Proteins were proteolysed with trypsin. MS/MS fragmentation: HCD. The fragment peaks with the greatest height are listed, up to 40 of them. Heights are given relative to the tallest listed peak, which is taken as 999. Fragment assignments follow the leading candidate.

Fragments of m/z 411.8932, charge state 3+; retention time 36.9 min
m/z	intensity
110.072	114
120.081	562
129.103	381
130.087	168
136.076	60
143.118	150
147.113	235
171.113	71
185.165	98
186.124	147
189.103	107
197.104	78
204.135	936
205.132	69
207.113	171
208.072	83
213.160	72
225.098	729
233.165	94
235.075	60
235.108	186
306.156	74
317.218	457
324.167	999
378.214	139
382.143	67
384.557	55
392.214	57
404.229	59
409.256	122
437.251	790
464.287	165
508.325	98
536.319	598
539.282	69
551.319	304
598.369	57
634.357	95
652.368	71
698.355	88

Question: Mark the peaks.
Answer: 110.072 [Imm-H], 120.081 [Imm-F], 129.103 [y1-H2O], 130.087 [y1-NH3], 143.118 [internal-IG-CO], 147.113 [y1], 171.113 [internal-IG], 185.165 [internal-VL-CO], 186.124 [y2-H2O], 197.104 [a2], 204.135 [y2], 207.113 [internal-SF-CO], 213.160 [internal-VL], 225.098 [b2], 235.075 [internal-M(ox)S], 235.108 [internal-SF], 306.156 [b3-H2O], 317.218 [y3], 324.167 [b3], 382.143 [internal-M(ox)SF], 409.256 [a4], 437.251 [b4], 464.287 [y4], 508.325 [a5], 536.319 [b5], 551.319 [y5], 634.357 [y6-CH4SO], 698.355 [y6]

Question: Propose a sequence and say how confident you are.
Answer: {"SHVLVM(ox)SFIGK": 0.99}

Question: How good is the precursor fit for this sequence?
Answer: The theoretical value, m/z 411.8935, yields a relative error of -0.8 ppm.

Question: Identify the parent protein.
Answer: Serine/threonine-protein kinase RIO1 (RIOK1, Q9BRS2), residues 272 to 282.

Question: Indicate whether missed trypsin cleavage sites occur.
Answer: No.